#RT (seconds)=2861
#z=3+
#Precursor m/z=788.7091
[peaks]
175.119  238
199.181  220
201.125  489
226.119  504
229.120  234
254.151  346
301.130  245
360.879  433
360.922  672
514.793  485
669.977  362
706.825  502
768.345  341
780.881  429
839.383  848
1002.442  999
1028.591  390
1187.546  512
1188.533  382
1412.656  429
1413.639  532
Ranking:
1. NWNGQPVGVPQGQYANMNYAR (prob. 0.90)
PTMs: none | Theoretical neutral mass: 2363.0865 Da | Matched intensity: 46% | Bonds covered: 6 of 20 | Protein match: Polyadenylate-binding protein 1-A (pabpc1A, Q54BM2) | Residues: 417-437 | Taxon: Dictyostelium discoideum
Interpreted peaks: 175.119 is y1, 226.119 is internal-QP, 254.151 is internal-PVG, 301.130 is b2, 706.825 is y12²⁺, 768.345 is y6, 839.383 is y7, 1002.442 is y8, 1412.656 is y12

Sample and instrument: The material is from Dictyostelium discoideum. Cleavage enzyme: trypsin. MS/MS on Q Exactive, fragmentation by HCD.